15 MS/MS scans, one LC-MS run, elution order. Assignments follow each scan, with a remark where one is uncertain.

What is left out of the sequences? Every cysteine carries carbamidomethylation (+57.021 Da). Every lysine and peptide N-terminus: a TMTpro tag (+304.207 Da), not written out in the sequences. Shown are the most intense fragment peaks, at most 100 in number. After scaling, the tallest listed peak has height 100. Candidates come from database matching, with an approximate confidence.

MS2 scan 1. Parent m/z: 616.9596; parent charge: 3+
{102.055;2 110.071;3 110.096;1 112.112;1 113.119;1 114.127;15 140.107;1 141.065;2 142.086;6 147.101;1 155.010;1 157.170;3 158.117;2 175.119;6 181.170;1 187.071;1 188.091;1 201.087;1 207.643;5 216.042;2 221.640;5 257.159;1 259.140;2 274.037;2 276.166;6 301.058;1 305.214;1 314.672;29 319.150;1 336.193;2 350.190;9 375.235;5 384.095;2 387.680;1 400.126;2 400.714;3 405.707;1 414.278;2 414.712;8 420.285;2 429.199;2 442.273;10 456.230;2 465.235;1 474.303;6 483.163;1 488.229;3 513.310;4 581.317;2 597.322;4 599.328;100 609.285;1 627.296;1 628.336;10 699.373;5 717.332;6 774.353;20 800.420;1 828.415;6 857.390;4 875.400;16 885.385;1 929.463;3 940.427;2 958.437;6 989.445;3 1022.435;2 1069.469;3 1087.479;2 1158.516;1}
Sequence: unknown
Observed mass: 1847.857 Da

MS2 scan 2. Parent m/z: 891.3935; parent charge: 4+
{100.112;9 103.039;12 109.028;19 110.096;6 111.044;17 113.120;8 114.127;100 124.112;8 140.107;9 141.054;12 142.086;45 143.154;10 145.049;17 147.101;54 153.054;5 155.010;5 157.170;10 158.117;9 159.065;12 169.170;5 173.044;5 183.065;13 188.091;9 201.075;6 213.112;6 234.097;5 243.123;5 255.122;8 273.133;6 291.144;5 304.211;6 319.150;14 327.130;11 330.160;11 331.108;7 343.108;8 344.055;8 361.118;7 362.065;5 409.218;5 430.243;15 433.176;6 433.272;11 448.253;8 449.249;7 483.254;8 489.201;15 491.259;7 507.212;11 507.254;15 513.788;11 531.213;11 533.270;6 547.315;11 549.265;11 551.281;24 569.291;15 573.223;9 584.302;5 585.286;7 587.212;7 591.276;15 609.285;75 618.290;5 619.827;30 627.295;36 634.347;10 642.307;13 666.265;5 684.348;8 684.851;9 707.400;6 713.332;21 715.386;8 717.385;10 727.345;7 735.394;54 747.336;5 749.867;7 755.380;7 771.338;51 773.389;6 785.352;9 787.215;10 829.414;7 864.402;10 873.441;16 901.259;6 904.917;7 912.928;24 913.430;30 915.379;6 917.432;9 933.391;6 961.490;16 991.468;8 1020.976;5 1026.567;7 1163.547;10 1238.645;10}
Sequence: QNSTPESDY(+79.97)DNTPNDMEPDGMGSSRK picked at isotope +2
Assignment confidence: 90%
Other candidates: QNSTPESDYDNT(+79.97)PNDMEPDGMGSSRK picked at isotope +2 (10%)
Same sequence; the site is what is uncertain.
Modifications: phosphorylation on Y9 | Protein's organism: Homo sapiens | Observed mass: 3561.545 Da (M+2 peak) | Order not fixed by the main ion series: P5-E6, S7-D8, Y9-T12, N14-D15, P18-D19, G20-S24, R25-K26
Labelled peaks for the leading candidate: 304.211 (y2^2), 433.272 (b1), 513.788 (y7^2), 547.315 (b2), 619.827 (y9^2), 634.347 (b3), 684.348 (y10^2), 684.851 (y10^2 13C), 707.400 (a4), 717.385 (b4-18), 735.394 (b4), 749.867 (y11^2), 864.402 (y13^2), 912.928 (y14^2), 913.430 (y14^2 13C), 961.490 (b6), 1026.567 (y7), 1163.547 (b8), 1238.645 (y9)

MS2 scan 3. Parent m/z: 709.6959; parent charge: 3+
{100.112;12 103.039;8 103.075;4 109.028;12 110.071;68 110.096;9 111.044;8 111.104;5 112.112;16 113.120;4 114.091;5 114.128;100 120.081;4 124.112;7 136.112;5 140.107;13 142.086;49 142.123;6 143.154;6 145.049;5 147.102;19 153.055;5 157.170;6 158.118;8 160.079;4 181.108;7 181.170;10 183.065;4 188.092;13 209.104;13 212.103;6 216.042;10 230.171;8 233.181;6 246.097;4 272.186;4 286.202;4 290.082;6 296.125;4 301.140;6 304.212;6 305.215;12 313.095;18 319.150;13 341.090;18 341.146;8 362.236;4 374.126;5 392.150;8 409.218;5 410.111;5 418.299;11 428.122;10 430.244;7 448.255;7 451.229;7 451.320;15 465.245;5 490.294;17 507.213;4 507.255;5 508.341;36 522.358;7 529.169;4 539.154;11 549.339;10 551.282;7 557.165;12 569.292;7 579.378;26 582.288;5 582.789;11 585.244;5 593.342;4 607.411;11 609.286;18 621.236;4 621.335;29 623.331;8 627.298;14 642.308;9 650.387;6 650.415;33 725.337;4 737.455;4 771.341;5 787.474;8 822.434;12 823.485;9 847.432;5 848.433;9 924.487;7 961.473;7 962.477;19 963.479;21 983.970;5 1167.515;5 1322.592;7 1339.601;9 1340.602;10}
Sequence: LMTGDTY(+79.97)TAHAGAK picked at isotope +2
Assignment confidence: 90%
Modifications: phosphorylation on Y7 | Observed mass: 2126.066 Da (M+2 peak) | Order not fixed by the main ion series: G4-D5, T6-A9
Labelled peaks: 110.071 (immonium H), 216.042 (immonium Y(ph)), 305.215 (tag ion), 418.299 (b1), 451.320 (y1), 522.358 (y2), 549.339 (b2), 579.378 (y3), 650.387 (b3), 650.415 (y4), 787.474 (y5), 822.434 (b5)

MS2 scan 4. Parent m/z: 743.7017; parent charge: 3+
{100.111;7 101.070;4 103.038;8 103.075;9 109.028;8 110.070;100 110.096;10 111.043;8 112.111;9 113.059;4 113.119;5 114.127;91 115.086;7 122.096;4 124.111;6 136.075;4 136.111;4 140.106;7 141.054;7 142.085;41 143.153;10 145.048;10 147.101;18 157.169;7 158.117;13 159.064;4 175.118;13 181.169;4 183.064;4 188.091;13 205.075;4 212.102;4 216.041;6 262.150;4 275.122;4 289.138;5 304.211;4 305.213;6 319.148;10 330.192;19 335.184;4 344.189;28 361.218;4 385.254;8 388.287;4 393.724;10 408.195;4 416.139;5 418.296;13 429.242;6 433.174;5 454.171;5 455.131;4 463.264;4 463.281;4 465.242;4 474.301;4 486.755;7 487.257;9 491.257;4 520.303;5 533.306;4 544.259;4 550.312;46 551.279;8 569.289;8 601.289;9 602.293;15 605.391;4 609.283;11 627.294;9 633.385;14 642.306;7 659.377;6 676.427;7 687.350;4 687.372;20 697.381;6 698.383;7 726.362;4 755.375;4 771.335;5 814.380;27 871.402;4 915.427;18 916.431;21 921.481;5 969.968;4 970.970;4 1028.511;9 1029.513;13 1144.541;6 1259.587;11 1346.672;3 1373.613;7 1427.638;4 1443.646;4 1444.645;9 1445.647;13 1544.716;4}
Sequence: SASHVADNDITPY(+79.97)LVSR
Assignment confidence: 99%
Modifications: phosphorylation on Y13 | Mass error: +1.5 ppm | Protein's organism: Homo sapiens | Observed mass: 2228.083 Da | Order not fixed by the main ion series: S1-A2, N8-D9, P12-Y13
Labelled peaks: 110.070 (immonium H), 136.075 (immonium Y), 175.118 (y1), 216.041 (immonium Y(ph)), 262.150 (y2), 305.213 (tag ion), 335.184 (b4-18^2), 344.189 (b4^2), 361.218 (y3), 393.724 (b5^2), 416.139 (int. ADND), 429.242 (b6^2), 454.171 (int. PY(+79.97)L), 463.281 (b2), 474.301 (y4), 486.755 (b7^2), 487.257 (b7^2 13C), 550.312 (b3), 601.289 (b9^2), 659.377 (a4), 687.372 (b4), 814.380 (y6), 915.427 (y7), 916.431 (y7 13C), 1028.511 (y8), 1443.646 (y12)

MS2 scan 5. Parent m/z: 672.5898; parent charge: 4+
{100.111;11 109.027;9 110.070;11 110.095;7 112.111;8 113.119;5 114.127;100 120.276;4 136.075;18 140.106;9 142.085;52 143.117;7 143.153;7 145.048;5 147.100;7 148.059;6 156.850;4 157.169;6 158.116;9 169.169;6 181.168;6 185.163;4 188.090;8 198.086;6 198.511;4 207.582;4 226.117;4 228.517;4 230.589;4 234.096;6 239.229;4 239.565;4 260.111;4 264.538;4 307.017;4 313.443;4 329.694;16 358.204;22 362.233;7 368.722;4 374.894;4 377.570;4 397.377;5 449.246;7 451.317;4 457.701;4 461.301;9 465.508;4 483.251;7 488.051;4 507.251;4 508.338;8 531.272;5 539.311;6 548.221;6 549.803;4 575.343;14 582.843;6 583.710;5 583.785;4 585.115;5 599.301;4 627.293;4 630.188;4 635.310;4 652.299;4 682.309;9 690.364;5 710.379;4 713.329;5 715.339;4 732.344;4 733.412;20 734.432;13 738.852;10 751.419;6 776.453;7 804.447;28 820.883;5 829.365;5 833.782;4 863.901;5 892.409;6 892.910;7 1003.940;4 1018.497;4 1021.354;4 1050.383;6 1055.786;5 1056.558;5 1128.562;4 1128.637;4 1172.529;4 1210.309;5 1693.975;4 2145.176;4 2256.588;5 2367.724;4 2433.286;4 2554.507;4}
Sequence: GVNTGAVGSYIY(+79.97)DRDPEGK picked at isotope +1
Assignment confidence: 99%
Modifications: phosphorylation on Y12 | Protein's organism: Homo sapiens | Observed mass: 2686.330 Da (M+1 peak) | Order not fixed by the main ion series: T4-G5, S9-Y10, Y12-D15, P16-E17
Labelled peaks: 136.075 (immonium Y), 362.233 (b1), 451.317 (y1), 461.301 (b2), 508.338 (y2), 575.343 (b3), 682.309 (y8^2), 733.412 (b5), 734.432 (y4), 738.852 (y9^2), 776.453 (a6), 804.447 (b6), 863.901 (y11^2), 892.409 (y12^2), 892.910 (y12^2 13C)

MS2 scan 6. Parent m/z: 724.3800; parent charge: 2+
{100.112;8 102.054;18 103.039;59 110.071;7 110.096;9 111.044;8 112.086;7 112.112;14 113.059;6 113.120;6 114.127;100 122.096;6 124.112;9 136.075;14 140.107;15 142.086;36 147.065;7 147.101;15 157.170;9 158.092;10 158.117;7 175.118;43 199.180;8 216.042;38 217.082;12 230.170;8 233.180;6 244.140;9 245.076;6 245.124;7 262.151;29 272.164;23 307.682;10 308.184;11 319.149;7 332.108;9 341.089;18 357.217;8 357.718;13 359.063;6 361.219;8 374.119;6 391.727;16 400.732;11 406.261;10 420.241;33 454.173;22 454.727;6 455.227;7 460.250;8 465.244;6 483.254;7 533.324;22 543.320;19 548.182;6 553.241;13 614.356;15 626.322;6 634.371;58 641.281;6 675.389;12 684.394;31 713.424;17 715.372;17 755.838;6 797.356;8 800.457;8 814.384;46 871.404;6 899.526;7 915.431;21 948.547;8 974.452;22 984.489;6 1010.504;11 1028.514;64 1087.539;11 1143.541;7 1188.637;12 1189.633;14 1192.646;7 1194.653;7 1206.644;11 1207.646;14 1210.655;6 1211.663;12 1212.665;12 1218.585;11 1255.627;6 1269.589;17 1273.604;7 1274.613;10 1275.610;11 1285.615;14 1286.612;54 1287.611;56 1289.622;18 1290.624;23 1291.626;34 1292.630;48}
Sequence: DITPY(+79.97)LVSR
Assignment confidence: 99%
Modifications: phosphorylation on Y5 | Mass error: +0.7 ppm | Protein's organism: Homo sapiens | Observed mass: 1446.745 Da | Order not fixed by the main ion series: P4-Y5
Labelled peaks: 112.086 (immonium R-17), 136.075 (immonium Y), 158.092 (y1-17), 175.118 (y1), 216.042 (immonium Y(ph)), 244.140 (y2-18), 245.124 (y2-17), 262.151 (y2), 361.219 (y3), 420.241 (b1), 454.173 (int. PY(+79.97)L), 533.324 (b2), 553.241 (int. PY(+79.97)LV), 634.371 (b3), 675.389 (precursor-98^2), 715.372 (precursor-18^2), 797.356 (y6-17), 814.384 (y6), 915.431 (y7), 974.452 (b5), 1010.504 (y8-18), 1028.514 (y8), 1087.539 (b6), 1255.627 (b8-18)

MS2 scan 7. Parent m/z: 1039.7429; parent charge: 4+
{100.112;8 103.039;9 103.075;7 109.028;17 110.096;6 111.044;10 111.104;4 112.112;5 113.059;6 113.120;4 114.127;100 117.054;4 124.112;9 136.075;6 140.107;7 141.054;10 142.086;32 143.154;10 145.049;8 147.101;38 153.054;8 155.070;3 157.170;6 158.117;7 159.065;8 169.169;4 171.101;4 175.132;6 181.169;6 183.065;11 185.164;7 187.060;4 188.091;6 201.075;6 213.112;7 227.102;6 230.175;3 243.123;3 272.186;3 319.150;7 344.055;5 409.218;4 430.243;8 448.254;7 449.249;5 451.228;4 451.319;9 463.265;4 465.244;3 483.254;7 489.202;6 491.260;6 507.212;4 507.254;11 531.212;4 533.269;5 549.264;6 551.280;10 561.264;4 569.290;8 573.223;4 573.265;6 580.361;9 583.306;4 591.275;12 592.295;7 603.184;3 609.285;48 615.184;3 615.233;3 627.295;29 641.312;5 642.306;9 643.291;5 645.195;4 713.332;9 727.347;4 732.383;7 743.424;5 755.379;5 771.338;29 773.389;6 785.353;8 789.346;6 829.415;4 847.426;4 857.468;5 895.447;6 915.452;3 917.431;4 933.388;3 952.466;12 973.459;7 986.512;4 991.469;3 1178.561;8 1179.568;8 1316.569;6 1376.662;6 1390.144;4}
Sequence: GPASDYGPEPTPPGPAAPAGTDTTSQLSY(+79.97)ENYEK picked at isotope +2
Assignment confidence: 90%
Modifications: phosphorylation on Y29 | Protein's organism: Homo sapiens | Observed mass: 4154.942 Da (M+2 peak) | Order not fixed by the main ion series: G1-D5, P8-E9, P10-T11, P12-L27, S28-Y29
Labelled peaks: 136.075 (immonium Y), 451.319 (y1), 580.361 (y2), 732.383 (b5), 743.424 (y3), 857.468 (y4), 895.447 (b6), 952.466 (b7), 986.512 (y5), 1178.561 (b9), 1179.568 (b9 13C), 1316.569 (y7), 1376.662 (b11)

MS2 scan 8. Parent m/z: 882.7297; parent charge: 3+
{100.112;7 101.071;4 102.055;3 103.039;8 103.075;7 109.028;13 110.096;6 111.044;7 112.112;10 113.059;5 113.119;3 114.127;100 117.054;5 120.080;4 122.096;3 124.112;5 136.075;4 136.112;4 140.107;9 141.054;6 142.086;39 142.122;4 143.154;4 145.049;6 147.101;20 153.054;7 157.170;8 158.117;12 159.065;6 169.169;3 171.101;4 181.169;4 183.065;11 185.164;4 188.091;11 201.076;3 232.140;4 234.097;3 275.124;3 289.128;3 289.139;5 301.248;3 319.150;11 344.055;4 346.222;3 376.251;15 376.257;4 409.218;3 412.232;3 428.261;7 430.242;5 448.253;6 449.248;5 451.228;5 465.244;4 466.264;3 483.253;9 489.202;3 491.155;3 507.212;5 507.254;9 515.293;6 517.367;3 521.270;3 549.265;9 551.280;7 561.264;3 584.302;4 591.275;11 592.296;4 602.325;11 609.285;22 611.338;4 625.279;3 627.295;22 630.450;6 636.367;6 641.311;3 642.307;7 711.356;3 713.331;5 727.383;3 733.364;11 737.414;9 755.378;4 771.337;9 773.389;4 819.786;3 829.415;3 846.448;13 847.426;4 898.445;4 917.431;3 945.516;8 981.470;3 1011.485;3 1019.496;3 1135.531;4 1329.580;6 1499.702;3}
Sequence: APYTCGGDSDQY(+79.97)VLMSSPVGR picked at isotope +2
Assignment confidence: 85%
Other candidates: APYTCGGDS(+79.97)DQYVLMSSPVGR picked at isotope +2 (5%)
Same sequence; the site is what is uncertain.
Modifications: phosphorylation on Y12 | Protein's organism: Homo sapiens | Observed mass: 2645.167 Da (M+2 peak) | Order not fixed by the main ion series: P2-Y3, C5-G7, D8-Y12, P18-V19, G20-R21
Labelled peaks for the leading candidate: 101.071 (immonium Q), 136.075 (immonium Y), 232.140 (y2), 376.251 (b1), 428.261 (y4), 515.293 (y5), 602.325 (y6), 636.367 (b3), 733.364 (y7), 737.414 (b4), 829.415 (y8-17), 846.448 (y8), 945.516 (y9), 1011.485 (b7)

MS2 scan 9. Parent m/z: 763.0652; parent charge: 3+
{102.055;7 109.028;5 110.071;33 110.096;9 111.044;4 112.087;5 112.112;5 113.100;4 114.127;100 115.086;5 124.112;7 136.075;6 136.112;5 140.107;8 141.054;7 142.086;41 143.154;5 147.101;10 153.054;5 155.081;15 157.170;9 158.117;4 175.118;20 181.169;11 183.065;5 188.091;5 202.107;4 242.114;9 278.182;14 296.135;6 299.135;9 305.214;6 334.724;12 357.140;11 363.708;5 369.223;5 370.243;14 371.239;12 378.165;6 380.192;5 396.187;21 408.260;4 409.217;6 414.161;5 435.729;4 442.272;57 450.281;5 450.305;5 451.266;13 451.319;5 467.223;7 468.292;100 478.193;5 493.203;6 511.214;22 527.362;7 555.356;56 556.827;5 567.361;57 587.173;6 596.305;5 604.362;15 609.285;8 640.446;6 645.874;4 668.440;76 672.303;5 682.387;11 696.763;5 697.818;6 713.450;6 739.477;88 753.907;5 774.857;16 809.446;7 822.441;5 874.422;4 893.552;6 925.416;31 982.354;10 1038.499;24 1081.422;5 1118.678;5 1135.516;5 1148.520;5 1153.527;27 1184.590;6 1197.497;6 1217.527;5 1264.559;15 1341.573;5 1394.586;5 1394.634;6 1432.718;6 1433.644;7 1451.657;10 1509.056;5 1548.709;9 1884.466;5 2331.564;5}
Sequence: no reliable match
Observed mass: 2286.174 Da

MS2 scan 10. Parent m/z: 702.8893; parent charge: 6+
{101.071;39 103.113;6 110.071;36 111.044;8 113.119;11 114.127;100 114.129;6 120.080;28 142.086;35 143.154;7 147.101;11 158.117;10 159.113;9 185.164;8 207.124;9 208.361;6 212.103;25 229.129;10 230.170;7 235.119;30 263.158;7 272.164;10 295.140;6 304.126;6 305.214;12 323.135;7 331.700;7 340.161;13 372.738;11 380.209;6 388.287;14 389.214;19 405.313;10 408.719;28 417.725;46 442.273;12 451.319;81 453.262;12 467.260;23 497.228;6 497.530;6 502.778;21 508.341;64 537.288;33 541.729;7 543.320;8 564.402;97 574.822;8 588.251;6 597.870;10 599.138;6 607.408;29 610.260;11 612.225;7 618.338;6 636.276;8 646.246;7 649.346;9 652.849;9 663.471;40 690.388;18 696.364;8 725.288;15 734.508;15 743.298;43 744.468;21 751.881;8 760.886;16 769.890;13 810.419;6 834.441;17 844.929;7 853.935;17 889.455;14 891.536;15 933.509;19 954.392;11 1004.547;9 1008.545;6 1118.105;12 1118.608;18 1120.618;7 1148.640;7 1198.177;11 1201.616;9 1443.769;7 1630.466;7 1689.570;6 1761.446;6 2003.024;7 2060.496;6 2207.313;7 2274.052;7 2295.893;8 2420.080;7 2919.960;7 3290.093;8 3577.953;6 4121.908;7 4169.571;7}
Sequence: SEQLKPLKTY(+79.97)VDPHTYEDPNQAVLK picked at isotope +2
Assignment confidence: 75%
Other candidates: SEQLKPLKTYVDPHTY(+79.97)EDPNQAVLK picked at isotope +2 (10%)
Same sequence; the site is what is uncertain.
Protein's organism: Homo sapiens | Observed mass: 4211.292 Da (M+2 peak)
Labelled peaks for the leading candidate: 101.071 (immonium Q), 110.071 (immonium H), 305.214 (tag ion), 451.319 (y1), 564.402 (y2), 597.870 (b5^2), 649.346 (b3), 663.471 (y3), 734.508 (y4), 1198.177 (b12^2)

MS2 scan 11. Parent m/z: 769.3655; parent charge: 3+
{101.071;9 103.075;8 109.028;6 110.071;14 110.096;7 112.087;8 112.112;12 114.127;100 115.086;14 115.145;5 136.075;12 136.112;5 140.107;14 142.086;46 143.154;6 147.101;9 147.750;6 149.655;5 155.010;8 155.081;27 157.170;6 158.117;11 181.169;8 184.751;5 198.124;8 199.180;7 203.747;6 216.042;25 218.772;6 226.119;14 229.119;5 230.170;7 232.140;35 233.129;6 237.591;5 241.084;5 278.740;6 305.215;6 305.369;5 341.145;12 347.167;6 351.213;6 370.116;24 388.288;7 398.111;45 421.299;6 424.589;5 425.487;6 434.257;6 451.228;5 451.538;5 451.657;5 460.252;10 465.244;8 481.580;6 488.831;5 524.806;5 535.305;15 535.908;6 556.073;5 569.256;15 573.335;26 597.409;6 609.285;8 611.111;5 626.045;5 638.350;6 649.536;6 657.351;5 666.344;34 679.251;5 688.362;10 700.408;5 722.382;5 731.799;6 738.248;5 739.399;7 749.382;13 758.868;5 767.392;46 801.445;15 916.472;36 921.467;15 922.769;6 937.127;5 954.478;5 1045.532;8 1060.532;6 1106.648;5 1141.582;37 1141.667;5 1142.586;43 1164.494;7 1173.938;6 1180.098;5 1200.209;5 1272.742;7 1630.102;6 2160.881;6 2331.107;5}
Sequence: ETMTPGY(+79.97)PQDLDIIDGR picked at isotope +1
Assignment confidence: 99%
Modifications: phosphorylation on Y7 | Protein's organism: Homo sapiens | Observed mass: 2305.075 Da (M+1 peak) | Order not fixed by the main ion series: P5-G6, P8-Q9, G16-R17
Labelled peaks: 101.071 (immonium Q), 112.087 (immonium R-17), 136.075 (immonium Y), 216.042 (immonium Y(ph)), 232.140 (y2), 305.215 (tag ion), 341.145 (int. PQD), 347.167 (y3), 398.111 (int. PGY(+79.97)), 434.257 (b1), 460.252 (y4), 535.305 (b2), 569.256 (int. PQDLD), 573.335 (y5), 638.350 (a3), 666.344 (b3), 688.362 (y6), 738.248 (int. PGY(+79.97)PQD), 739.399 (a4), 749.382 (b4-18), 767.392 (b4), 801.445 (y7), 916.472 (y8), 921.467 (b6), 1141.582 (y10), 1142.586 (y10 13C), 1164.494 (b7)

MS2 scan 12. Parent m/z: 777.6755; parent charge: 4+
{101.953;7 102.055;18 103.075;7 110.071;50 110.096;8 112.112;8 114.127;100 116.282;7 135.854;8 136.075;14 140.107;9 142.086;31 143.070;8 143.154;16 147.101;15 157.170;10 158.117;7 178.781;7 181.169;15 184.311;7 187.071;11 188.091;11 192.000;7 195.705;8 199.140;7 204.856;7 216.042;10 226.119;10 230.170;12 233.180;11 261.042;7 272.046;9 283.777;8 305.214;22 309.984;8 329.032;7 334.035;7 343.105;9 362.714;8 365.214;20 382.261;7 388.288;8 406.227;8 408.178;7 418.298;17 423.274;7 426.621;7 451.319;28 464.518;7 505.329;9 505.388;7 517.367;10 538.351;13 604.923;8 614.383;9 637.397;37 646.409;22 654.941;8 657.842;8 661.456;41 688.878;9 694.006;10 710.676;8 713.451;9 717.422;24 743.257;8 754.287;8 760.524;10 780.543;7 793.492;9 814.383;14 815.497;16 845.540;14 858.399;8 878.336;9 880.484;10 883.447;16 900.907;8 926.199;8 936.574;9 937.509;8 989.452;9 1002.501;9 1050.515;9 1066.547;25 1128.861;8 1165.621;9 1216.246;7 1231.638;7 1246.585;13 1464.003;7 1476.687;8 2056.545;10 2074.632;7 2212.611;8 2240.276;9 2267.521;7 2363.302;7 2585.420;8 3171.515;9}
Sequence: LLDIDETEY(+79.97)HADGGKVPIK picked at isotope +2
Assignment confidence: 75%
Observed mass: 3106.673 Da (M+2 peak)
Labelled peaks: 102.055 (immonium E), 110.071 (immonium H), 136.075 (immonium Y), 216.042 (immonium Y(ph)), 305.214 (tag ion), 418.298 (b1), 451.319 (y1), 646.409 (b3), 661.456 (y3), 760.524 (y4), 815.497 (y10^2), 1476.687 (b9)

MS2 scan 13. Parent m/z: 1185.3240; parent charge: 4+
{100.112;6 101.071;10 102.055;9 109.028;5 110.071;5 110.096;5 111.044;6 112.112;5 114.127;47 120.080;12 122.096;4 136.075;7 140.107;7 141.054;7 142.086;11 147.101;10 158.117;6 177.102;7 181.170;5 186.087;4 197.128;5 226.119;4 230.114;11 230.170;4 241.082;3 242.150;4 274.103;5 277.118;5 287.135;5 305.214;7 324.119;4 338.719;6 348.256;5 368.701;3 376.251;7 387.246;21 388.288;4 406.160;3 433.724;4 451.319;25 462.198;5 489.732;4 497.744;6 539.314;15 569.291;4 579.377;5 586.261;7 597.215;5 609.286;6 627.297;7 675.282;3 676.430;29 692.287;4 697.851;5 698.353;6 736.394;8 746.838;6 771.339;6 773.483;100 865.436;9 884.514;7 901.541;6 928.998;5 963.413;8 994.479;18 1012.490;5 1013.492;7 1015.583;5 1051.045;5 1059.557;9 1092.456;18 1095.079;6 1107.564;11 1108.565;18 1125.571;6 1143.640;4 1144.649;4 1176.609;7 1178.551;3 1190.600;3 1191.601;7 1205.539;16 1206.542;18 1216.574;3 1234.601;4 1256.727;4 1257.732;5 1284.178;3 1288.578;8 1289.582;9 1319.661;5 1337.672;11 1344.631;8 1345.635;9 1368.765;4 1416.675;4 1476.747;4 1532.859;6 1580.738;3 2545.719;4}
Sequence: FLSTY(+79.97)DGAETLCLEDIYTENVLEVWADVGM(+15.99)AGPPQK picked at isotope +2
Assignment confidence: 50%
Other candidates: FLSTYDGAETLCLEDIY(+79.97)TENVLEVWADVGM(+15.99)AGPPQK picked at isotope +2 (5%)
Same sequence; the site is what is uncertain.
Observed mass: 4737.267 Da (M+2 peak)
Labelled peaks for the leading candidate: 101.071 (immonium Q), 102.055 (immonium E), 120.080 (immonium F), 136.075 (immonium Y), 226.119 (int. AGP), 305.214 (tag ion), 338.719 (y3^2), 387.246 (y4^2), 451.319 (y1), 579.377 (y2), 676.430 (y3), 773.483 (y4), 884.514 (y6-17), 901.541 (y6)

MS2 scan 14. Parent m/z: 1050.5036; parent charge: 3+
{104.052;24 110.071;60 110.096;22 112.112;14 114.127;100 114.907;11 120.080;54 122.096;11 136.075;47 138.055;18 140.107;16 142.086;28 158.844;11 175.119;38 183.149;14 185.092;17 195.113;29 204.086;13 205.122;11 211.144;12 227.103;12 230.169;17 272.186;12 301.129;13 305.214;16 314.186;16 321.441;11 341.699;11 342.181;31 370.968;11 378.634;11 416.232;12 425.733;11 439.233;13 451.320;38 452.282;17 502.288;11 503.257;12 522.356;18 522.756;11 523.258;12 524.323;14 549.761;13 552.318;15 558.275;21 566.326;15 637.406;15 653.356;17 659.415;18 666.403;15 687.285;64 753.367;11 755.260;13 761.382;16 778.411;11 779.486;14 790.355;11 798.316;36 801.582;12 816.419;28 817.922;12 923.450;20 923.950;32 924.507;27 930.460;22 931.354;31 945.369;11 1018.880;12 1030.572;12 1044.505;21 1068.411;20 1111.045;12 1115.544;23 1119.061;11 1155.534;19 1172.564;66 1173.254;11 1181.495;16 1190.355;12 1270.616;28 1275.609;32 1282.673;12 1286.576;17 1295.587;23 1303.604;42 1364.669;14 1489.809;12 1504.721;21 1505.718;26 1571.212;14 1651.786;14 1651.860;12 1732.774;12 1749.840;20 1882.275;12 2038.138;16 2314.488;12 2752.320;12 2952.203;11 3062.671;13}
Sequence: FNSYNNAGMPPFPIIIHDEPTY(+79.97)AR picked at isotope +1
Assignment confidence: 99%
Modifications: phosphorylation on Y22 | Protein's organism: Homo sapiens | Observed mass: 3148.489 Da (M+1 peak) | Order not fixed by the main ion series: P13-I15, D18-E19, P20-A23
Labelled peaks: 104.052 (immonium M), 110.071 (immonium H), 120.080 (immonium F), 136.075 (immonium Y), 175.119 (y1), 305.214 (tag ion), 342.181 (int. PPF), 439.233 (int. PPFP), 452.282 (b1), 552.318 (int. PPFPI), 566.326 (b2), 653.356 (b3), 687.285 (y5), 798.316 (y6-18), 816.419 (b4), 923.450 (y15^2), 923.950 (y15^2 13C), 930.460 (b5), 931.354 (y7), 1044.505 (b6), 1068.411 (y8), 1115.544 (b7), 1155.534 (b8-17), 1172.564 (b8), 1181.495 (y9), 1275.609 (a9), 1286.576 (b9-17), 1303.604 (b9), 1504.721 (y12), 1505.718 (y12 13C), 1651.786 (y13)

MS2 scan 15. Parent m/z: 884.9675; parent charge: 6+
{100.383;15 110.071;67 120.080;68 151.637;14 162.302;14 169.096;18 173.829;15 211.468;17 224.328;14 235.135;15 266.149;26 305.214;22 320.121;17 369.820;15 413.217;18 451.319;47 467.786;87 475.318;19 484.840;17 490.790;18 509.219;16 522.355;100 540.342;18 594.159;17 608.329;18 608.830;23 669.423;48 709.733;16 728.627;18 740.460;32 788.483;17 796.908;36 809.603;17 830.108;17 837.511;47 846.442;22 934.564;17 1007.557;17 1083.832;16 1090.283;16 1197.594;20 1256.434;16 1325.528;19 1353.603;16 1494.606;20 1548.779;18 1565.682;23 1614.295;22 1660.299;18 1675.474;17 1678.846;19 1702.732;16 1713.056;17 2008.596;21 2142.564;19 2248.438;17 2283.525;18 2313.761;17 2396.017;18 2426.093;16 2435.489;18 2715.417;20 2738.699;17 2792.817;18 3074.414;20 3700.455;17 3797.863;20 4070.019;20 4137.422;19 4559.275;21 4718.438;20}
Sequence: GLPPSNHHAVYDVPPSVSKDVPDGPLLREETY(+79.97)DVPPAFAK picked at isotope +1
Assignment confidence: 80%
Observed mass: 5303.761 Da (M+1 peak)
Labelled peaks: 110.071 (immonium H), 120.080 (immonium F), 266.149 (int. PPA), 305.214 (tag ion), 413.217 (int. PPAF), 451.319 (y1), 467.786 (y6^2), 475.318 (b2), 522.355 (y2), 608.329 (b9^2), 608.830 (b9^2 13C), 669.423 (b4), 740.460 (y4), 796.908 (b12^2), 837.511 (y5), 846.442 (b13^2), 934.564 (y6), 1007.557 (b7)

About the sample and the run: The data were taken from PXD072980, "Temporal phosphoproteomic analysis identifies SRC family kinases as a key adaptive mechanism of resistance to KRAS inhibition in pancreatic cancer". This sample is of Homo sapiens origin. The protein sample was treated with trypsin for digestion. Measured on Orbitrap Exploris 480 (HCD).